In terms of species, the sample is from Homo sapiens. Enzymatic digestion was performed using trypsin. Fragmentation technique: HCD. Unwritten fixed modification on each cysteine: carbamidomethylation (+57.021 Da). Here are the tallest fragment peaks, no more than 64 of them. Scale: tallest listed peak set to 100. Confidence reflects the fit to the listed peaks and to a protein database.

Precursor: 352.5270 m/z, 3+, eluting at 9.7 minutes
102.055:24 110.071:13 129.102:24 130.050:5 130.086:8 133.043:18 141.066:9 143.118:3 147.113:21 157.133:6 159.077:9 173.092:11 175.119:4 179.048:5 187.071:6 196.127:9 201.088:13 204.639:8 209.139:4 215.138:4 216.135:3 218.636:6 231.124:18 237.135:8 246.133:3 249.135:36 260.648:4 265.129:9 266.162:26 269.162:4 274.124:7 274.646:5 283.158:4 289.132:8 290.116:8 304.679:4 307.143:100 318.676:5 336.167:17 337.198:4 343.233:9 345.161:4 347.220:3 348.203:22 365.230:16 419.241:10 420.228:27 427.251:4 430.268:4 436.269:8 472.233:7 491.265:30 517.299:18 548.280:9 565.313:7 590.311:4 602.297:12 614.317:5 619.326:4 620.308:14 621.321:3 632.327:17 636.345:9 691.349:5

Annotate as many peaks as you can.
- y1, 147.11
- y2, 307.14
- y3, 420.23
- y4, 491.27
- y4++, 246.13
- y5, 620.31
- y6, 691.35
- b2, 266.16
- b3, 365.23
- b4, 436.27
- b4++, 218.64
- b5, 565.31
- b5++, 283.16
- b6, 636.35
- b6++, 318.68
- y1-H2O, 129.10
- y1-NH3, 130.09
- y2-H2O, 289.13
- y2-NH3, 290.12
- y5-H2O, 602.30
- b2-NH3, 249.14
- b3-H2O, 347.22
- b3-NH3, 348.20
- b4-NH3, 419.24
- b5-NH3, 548.28
- b5-NH3++, 274.65
- b6-NH3, 619.33
- internal AE-CO, 173.09
- internal AE, 201.09
- internal HV-CO, 209.14
- internal HV, 237.14
- internal IC, 274.12
- internal AIC, 345.16
- E immonium, 102.06
- H immonium, 110.07
- C(cam) immonium, 133.04

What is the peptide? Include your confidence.
KHVAEAICK
Match probability: 0.99
Lower-ranked matches: -

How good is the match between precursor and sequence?
Using the theoretical m/z of 352.5271, one obtains an error of -0.2 ppm.

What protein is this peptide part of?
Apolipoprotein B-100 (APOB, P04114), residues 254 to 262.